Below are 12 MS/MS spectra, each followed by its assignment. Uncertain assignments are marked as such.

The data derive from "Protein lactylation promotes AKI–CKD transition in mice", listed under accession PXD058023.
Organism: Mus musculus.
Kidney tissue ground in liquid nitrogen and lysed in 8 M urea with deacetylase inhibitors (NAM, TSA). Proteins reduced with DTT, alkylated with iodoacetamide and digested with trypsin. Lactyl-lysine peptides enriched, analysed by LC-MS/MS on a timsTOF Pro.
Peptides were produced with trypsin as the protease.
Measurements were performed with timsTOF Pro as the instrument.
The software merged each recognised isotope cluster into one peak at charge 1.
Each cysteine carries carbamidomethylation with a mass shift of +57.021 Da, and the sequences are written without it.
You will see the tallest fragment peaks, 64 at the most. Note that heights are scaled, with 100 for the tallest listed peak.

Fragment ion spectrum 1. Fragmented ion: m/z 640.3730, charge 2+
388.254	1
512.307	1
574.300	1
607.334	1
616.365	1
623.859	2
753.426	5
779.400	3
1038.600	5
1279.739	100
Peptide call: LQAK[hydroxyisobutyryl]HDLLQK
Estimated confidence: tentative, 40%
Ions assigned: {"388.254": "y3", "616.365": "y5", "753.426": "y6", "1038.600": "y8", "779.400": "b6", "1279.739": "precursor"}

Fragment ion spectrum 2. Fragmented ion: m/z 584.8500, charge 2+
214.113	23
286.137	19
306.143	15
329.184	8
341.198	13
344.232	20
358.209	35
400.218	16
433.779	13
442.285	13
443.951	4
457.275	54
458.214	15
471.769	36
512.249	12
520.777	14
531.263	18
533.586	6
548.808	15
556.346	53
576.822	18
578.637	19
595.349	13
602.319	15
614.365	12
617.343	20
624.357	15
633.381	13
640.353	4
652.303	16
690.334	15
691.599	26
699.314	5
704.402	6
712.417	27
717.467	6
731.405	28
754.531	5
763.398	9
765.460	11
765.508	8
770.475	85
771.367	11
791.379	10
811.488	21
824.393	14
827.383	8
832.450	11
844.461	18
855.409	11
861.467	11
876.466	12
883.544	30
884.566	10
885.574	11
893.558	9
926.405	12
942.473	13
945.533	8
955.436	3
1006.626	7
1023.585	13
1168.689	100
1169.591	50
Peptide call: GDIIK[hydroxyisobutyryl]VVPGGK
Estimated confidence: fairly confident, 90%
Ions assigned: {"358.209": "y4", "457.275": "y5", "556.346": "y6", "770.475": "y7", "883.544": "y8", "442.285": "y8^2", "286.137": "b3", "712.417": "b6", "811.488": "b7", "433.779": "y8-NH3^2", "595.349": "b5-H2O", "1168.689": "precursor"}

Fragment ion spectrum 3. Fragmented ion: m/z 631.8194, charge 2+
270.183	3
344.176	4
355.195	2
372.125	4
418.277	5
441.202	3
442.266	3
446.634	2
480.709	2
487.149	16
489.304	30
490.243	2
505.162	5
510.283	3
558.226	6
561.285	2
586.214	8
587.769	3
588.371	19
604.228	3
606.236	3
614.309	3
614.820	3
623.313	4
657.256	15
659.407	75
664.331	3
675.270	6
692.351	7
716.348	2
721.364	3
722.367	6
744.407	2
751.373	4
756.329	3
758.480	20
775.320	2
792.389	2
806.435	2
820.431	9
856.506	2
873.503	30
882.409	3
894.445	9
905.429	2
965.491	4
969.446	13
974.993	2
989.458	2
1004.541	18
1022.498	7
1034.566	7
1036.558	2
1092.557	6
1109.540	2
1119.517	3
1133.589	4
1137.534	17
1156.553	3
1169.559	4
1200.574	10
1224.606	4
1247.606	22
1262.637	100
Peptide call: EEMDVAVAK[hydroxyisobutyryl]GK
Estimated confidence: leaning, 75%
Competing matches: EEMDVAVAKGK[hydroxyisobutyryl], doubtful, 10%
The doubt is over which residue is modified.
Ions assigned (top candidate): {"489.304": "y4", "588.371": "y5", "659.407": "y6", "758.480": "y7", "873.503": "y8", "1004.541": "y9", "1133.589": "y10", "505.162": "b4", "604.228": "b5", "675.270": "b6", "372.125": "b3-H2O", "487.149": "b4-H2O", "586.214": "b5-H2O", "657.256": "b6-H2O", "756.329": "b7-H2O", "623.313": "precursor-NH3^2", "1262.637": "precursor", "270.183": "internal VAV", "442.266": "internal VAK[hydroxyisobutyryl]G"}

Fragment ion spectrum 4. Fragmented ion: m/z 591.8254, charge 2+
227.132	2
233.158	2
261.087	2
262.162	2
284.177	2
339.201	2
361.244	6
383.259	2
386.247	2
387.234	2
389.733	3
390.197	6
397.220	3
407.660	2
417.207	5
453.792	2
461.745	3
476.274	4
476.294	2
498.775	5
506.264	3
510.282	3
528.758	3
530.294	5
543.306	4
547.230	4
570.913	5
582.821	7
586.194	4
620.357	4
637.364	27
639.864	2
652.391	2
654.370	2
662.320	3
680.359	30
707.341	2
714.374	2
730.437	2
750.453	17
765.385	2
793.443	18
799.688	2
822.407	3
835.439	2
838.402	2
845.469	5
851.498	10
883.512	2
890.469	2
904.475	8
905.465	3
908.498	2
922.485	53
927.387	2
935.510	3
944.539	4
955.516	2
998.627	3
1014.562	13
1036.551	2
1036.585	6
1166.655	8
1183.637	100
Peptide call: FIEIGFDK[hydroxyisobutyryl]K
Estimated confidence: leaning, 75%
Competing matches: FIEIGFDKK[hydroxyisobutyryl], doubtful, 15%
The doubt is over which residue is modified.
Ions assigned (top candidate): {"361.244": "y2", "476.274": "y3", "680.359": "y5", "793.443": "y6", "397.220": "y6^2", "922.485": "y7", "461.745": "y7^2", "390.197": "b3", "822.407": "b7", "1036.551": "b8", "904.475": "y7-H2O", "905.465": "y7-NH3", "582.821": "precursor-H2O^2"}

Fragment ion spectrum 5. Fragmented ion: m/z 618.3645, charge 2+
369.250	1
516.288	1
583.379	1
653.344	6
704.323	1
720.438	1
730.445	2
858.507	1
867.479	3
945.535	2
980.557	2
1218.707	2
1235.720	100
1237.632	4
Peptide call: AALLK[hydroxyisobutyryl]HGLGNR
Estimated confidence: tentative, 40%
Ions assigned: {"516.288": "y5", "653.344": "y6", "867.479": "y7", "980.557": "y8", "369.250": "b4", "583.379": "b5", "720.438": "b6", "1235.720": "precursor"}

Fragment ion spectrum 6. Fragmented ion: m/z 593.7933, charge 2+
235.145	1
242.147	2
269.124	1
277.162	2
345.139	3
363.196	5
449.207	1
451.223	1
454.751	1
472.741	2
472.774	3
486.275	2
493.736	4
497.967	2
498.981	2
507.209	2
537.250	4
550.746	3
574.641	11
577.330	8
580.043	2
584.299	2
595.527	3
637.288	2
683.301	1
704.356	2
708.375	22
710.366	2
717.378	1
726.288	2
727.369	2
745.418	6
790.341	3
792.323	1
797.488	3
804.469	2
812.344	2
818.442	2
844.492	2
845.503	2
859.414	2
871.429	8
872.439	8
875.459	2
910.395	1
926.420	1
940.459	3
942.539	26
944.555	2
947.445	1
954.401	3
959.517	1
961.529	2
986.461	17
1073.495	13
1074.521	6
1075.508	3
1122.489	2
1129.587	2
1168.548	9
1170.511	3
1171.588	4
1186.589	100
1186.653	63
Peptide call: ISDYMK[hydroxyisobutyryl]TSR
Estimated confidence: fairly confident, 90%
Ions assigned: {"363.196": "y3", "577.330": "y4", "708.375": "y5", "871.429": "y6", "986.461": "y7", "493.736": "y7^2", "1073.495": "y8", "537.250": "y8^2", "872.439": "y6 iso1"}

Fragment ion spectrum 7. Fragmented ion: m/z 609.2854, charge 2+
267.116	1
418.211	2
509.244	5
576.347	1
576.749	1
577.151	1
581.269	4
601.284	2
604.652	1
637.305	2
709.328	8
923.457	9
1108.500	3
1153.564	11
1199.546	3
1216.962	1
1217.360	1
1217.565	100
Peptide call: M[Oxidation]FK[hydroxyisobutyryl]QYDAGR
Estimated confidence: fairly confident, 90%
Ions assigned: {"581.269": "y5", "709.328": "y6", "923.457": "y7", "509.244": "b3", "637.305": "b4", "267.116": "a2", "1217.565": "precursor"}

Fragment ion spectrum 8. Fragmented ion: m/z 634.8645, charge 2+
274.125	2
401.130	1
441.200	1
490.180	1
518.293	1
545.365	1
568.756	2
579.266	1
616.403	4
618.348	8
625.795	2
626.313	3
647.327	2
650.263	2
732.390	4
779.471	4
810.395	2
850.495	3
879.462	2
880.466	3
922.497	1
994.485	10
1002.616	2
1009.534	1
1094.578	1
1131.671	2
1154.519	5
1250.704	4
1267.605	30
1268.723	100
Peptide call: HETQK[hydroxyisobutyryl]VISLK
Estimated confidence: doubtful, 35%
Ions assigned: {"1002.616": "y8", "1131.671": "y9", "922.497": "b7", "1009.534": "b8", "1268.723": "precursor"}

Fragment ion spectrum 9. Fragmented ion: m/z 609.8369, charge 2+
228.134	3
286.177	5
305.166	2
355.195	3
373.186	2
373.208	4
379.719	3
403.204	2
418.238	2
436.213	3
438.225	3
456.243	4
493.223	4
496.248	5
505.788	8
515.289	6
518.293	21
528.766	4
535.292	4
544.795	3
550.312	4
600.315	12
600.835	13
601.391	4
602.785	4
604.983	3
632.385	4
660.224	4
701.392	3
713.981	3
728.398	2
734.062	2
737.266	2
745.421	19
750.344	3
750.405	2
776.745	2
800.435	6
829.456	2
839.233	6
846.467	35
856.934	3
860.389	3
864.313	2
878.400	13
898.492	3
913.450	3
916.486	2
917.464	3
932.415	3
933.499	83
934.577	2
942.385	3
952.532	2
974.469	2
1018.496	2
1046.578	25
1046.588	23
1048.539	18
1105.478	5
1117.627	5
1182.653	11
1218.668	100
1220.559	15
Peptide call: TAISTNIK[hydroxyisobutyryl]ER
Estimated confidence: fairly confident, 90%
Ions assigned: {"518.293": "y3", "745.421": "y5", "846.467": "y6", "933.499": "y7", "1046.588": "y8", "1117.627": "y9", "286.177": "b3", "373.208": "b4", "701.392": "b7", "728.398": "y5-NH3", "829.456": "y6-NH3", "916.486": "y7-NH3", "515.289": "y8-NH3^2", "550.312": "y9-H2O^2", "355.195": "b4-H2O", "456.243": "b5-H2O", "898.492": "b8-NH3", "600.835": "precursor-H2O^2", "1218.668": "precursor", "228.134": "internal NI"}

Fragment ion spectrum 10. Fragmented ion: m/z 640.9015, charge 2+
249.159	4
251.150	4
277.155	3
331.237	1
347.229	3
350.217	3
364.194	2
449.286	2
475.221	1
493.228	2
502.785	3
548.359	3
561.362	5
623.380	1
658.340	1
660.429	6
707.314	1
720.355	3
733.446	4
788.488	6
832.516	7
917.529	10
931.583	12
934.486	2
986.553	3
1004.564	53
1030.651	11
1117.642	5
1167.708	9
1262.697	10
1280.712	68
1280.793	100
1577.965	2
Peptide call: LHVVVSK[hydroxyisobutyryl]TLAK
Estimated confidence: leaning, 80%
Competing matches: LHVVVSKTLAK[hydroxyisobutyryl], doubtful, 5%
The doubt is over which residue is modified.
Ions assigned (top candidate): {"331.237": "y3", "733.446": "y6", "832.516": "y7", "931.583": "y8", "1030.651": "y9", "1167.708": "y10", "251.150": "b2", "350.217": "b3", "449.286": "b4", "548.359": "b5", "1280.793": "precursor"}

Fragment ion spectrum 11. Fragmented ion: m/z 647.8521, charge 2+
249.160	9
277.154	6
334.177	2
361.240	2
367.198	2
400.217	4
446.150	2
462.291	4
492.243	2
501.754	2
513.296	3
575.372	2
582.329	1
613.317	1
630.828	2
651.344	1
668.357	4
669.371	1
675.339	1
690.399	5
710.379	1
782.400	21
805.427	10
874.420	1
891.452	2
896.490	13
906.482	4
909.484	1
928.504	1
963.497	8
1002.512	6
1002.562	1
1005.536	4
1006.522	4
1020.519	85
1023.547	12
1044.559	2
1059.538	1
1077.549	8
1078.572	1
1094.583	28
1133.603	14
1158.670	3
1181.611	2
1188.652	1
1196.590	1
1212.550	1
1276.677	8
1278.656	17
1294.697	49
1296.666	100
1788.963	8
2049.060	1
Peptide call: SIAQLNSK[hydroxyisobutyryl]YGK
Estimated confidence: fairly confident, 90%
Ions assigned: {"367.198": "y3", "668.357": "y5", "782.400": "y6", "1023.547": "y8", "1094.583": "y9", "400.217": "b4", "513.296": "b5", "928.504": "b8", "1005.536": "y8-H2O", "1006.522": "y8-NH3", "1077.549": "y9-NH3", "1294.697": "precursor"}

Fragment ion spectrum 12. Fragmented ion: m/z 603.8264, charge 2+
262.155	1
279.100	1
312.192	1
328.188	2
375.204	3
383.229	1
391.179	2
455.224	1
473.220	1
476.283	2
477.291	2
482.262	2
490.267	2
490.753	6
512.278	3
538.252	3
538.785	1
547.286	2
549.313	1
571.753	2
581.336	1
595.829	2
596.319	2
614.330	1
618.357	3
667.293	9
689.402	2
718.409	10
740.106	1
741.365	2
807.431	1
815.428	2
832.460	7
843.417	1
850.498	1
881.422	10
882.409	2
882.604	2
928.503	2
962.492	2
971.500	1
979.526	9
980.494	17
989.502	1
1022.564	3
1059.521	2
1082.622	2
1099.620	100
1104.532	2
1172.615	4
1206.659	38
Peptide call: LNFNLEK[hydroxyisobutyryl]SR
Estimated confidence: tentative, 40%
Ions assigned: {"262.155": "y2", "476.283": "y3", "718.409": "y5", "832.460": "y6", "979.526": "y7", "490.267": "y7^2", "547.286": "y8^2", "375.204": "b3", "815.428": "y6-NH3", "962.492": "y7-NH3", "538.785": "y8-NH3^2", "1206.659": "precursor"}